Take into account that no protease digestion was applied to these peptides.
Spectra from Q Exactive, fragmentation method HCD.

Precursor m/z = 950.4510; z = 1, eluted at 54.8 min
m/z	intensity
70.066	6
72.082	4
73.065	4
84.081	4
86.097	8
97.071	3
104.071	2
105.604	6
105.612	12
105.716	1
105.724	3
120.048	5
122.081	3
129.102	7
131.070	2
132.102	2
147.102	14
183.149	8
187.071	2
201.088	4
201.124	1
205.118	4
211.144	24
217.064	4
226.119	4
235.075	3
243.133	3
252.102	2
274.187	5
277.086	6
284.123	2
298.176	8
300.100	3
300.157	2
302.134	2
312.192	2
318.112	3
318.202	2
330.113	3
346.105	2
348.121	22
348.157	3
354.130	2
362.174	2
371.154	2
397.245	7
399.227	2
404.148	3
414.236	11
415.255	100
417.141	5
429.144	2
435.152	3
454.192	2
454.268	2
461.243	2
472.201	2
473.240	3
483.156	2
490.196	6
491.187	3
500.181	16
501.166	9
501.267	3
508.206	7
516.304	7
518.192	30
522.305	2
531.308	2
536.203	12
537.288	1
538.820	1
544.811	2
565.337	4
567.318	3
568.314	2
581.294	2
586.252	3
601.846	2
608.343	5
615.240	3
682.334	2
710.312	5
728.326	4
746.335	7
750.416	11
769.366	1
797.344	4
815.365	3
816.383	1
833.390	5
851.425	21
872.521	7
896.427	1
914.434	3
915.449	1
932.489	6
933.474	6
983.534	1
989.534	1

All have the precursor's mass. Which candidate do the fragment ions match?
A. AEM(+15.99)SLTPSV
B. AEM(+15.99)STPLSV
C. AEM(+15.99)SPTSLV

AEM(+15.99)STPLSV (B).

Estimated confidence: 99%
Peak labels:
205.118,y_2 +SV
318.202,y_3 +L
415.255,y_4 +P
516.304,y_5 +T
201.088,b_2 +AE
348.121,b_3 +M(+15.99)
435.152,b_4 +S
536.203,b_5 +T
746.335,b_7 +PL
397.245,y_4-H2O
284.123,b_3-CH4SO
371.154,b_4-CH4SO
417.141,b_4-H2O
472.201,b_5-CH4SO
518.192,b_5-H2O
615.240,b_6-H2O
728.326,b_7-H2O
815.365,b_8-H2O
508.206,a_5
298.176,int. PLS
312.192,int. TPL
399.227,int. STPL
70.066,imm(P)
72.082,imm(V)
86.097,imm(L/I)